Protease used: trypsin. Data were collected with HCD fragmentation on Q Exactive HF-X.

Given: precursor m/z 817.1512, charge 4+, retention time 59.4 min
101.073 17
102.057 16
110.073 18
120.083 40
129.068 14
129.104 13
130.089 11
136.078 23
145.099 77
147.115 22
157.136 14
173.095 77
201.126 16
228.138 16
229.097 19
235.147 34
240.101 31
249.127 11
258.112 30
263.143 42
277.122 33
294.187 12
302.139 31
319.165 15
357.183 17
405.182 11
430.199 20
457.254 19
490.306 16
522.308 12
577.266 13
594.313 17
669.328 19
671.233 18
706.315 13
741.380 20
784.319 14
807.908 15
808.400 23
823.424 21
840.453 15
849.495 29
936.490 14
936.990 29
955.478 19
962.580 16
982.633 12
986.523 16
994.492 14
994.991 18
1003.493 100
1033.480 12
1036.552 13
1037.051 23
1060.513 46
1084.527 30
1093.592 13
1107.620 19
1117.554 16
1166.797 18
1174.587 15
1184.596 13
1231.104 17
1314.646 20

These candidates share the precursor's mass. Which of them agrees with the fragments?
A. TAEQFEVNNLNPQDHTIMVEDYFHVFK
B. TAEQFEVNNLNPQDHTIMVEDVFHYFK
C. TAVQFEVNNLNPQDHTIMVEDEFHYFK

B, i.e. TAEQFEVNNLNPQDHTIMVEDVFHYFK.

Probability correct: 0.99
Identified fragments: y1 +K at 147.12 | y2 +F at 294.19 | y3 +Y at 457.25 | y4 +H at 594.31 | y5 +F at 741.38 | y6 +V at 840.45 | y7 +D at 955.48 | y7³⁺ at 319.17 | y8 +E at 1084.53 | y10 +MV at 1314.65 | y16²⁺ at 1003.49 | y16³⁺ at 669.33 | y17²⁺ +N at 1060.51 | y20²⁺ +NNL at 1231.10 | b2 +TA at 173.10 | b3 +E at 302.14 | b4 +Q at 430.20 | b5 +F at 577.27 | b6 +E at 706.32 | y1-H2O at 129.10 | y1-NH3 at 130.09 | y6-NH3 at 823.42 | y16-H2O²⁺ at 994.49 | b18-NH3²⁺ at 1033.48 | a2 at 145.10 | int(NL) at 228.14 | int(NN) at 229.10 | int(EQ-H2O) at 240.10 | int(FE-CO) at 249.13 | int(EQ) at 258.11 | int(FE) at 277.12 | int(EQF) at 405.18 | imm Q at 101.07 | imm E at 102.06 | imm H at 110.07 | imm F at 120.08 | imm Y at 136.08 | y16-H2O²⁺ iso1 at 994.99